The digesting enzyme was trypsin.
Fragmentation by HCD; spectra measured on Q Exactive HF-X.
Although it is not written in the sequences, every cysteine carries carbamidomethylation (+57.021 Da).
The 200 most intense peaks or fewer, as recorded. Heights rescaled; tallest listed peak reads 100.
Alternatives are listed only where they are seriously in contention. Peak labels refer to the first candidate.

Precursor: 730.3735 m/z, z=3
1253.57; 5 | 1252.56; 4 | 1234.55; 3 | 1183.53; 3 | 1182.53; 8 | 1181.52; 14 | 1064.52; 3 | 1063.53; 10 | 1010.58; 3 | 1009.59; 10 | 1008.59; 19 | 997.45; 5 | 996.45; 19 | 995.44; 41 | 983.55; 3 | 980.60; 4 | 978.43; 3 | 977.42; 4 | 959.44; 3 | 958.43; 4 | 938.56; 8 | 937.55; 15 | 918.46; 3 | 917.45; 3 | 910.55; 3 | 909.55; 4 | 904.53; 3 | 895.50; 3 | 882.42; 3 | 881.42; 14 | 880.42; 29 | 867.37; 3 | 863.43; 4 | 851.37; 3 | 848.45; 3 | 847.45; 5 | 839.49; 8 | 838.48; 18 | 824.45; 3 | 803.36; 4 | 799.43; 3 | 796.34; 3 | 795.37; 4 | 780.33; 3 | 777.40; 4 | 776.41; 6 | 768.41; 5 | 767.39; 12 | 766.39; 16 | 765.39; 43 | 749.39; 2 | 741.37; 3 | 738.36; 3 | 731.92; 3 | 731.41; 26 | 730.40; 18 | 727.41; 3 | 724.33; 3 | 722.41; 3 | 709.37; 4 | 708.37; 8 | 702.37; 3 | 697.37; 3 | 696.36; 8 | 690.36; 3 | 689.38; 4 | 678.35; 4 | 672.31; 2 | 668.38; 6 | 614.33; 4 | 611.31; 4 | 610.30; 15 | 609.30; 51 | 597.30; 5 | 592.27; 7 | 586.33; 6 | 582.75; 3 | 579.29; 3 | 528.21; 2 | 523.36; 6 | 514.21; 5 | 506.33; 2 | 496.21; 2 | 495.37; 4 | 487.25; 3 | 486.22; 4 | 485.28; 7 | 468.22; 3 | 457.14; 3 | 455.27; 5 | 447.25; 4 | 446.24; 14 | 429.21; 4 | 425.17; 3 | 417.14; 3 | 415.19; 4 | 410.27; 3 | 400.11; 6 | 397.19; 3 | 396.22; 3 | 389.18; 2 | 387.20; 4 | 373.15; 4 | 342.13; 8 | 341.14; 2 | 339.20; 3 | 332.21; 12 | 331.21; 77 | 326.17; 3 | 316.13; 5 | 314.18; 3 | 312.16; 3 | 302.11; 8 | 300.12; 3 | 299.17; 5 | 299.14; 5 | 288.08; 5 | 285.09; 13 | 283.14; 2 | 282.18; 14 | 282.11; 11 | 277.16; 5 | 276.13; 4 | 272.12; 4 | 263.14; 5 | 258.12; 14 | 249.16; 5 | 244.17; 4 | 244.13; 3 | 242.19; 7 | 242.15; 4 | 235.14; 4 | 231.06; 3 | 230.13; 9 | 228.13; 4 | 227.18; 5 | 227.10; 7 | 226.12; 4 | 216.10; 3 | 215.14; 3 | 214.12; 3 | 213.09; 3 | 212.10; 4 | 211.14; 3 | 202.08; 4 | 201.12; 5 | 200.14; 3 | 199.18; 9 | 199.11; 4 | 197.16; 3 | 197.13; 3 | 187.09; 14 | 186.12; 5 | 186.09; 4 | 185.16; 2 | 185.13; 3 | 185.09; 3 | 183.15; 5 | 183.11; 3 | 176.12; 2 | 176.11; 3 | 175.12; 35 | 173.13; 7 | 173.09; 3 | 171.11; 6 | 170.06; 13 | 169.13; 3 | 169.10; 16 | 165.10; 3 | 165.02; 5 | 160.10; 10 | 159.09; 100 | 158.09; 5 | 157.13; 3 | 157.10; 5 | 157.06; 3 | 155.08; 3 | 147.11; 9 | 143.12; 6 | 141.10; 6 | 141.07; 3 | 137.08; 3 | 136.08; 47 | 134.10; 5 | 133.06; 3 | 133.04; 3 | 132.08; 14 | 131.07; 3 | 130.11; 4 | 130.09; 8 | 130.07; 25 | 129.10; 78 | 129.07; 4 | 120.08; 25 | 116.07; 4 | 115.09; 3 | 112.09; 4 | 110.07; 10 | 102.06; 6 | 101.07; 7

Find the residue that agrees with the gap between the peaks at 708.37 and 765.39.
Measured gap 57.02 versus residue mass 57.02: a match to glycine (G).

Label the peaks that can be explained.
175.12 → y1 +R
331.21 → y3 +GV
446.24 → y4 +D
609.30 → y5 +Y
708.37 → y6 +V
765.39 → y7 +G
880.42 → y8 +D
995.44 → y9 +D
1181.52 → y10 +W
1252.56 → y11 +A
242.19 → b2 +KL
410.27 → b4 +PA
523.36 → b5 +I
838.48 → b10
937.55 → b11 +V
1008.59 → b12 +A
741.37 → b16++
158.09 → y1-NH3
314.18 → y3-NH3
429.21 → y4-NH3
592.27 → y5-NH3
690.36 → y6-H2O
582.75 → y10-NH3++
1234.55 → y11-H2O
724.33 → y14-H2O++
197.13 → b4-NH3++
506.33 → b5-NH3
282.18 → b6-NH3++
863.43 → b18-H2O++
495.37 → a5
909.55 → a11
129.10 → int GV-CO
141.10 → int PA-CO
143.12 → int IG-CO
157.10 → int GV
157.13 → int AI-CO
169.10 → int PA
171.11 → int IG
183.15 → int LP-CO
185.13 → int AI
202.08 → int GGS
211.14 → int LP
214.12 → int GGV
228.13 → int IGG
230.13 → int AW-CO
231.06 → int DD
235.14 → int VY-CO
258.12 → int AW
263.14 → int VY
272.12 → int DGV
288.08 → int DDG
299.17 → int AIGG
302.11 → int WD
339.20 → int PAIG
373.15 → int AWD
396.22 → int PAIGG
417.14 → int WDD
112.09 → R-NH3 immonium
136.08 → Y immonium
159.09 → W immonium
130.11 → int GV-CO isotope
137.08 → Y immonium isotope
160.10 → W immonium isotope
176.12 → y1 isotope
332.21 → y3 isotope
610.30 → y5 isotope
611.31 → y5 2nd isotope
709.37 → y6 isotope
766.39 → y7 isotope
767.39 → y7 2nd isotope
839.49 → b10 isotope
881.42 → y8 isotope
882.42 → y8 2nd isotope
938.56 → b11 isotope
996.45 → y9 isotope
997.45 → y9 2nd isotope
1009.59 → b12 isotope
1182.53 → y10 isotope
1183.53 → y10 2nd isotope
1253.57 → y11 isotope

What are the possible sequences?
* KLPAIGGSGGVAWDDGVYDGVR, 99%

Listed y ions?
y1, y3, y4, y5, y6, y7, y8, y9, y10 and y11.

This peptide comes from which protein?
Jacalin-related lectin 23 (JAL23, O80948), residues 314 to 335 (other genes whose proteins hold it: 2).

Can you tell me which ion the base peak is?
The peak at m/z 159.09 belongs to W immonium, i.e. the immonium ion of tryptophan.

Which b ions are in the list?
b2, b4, b5, b10, b11, b12 and b16.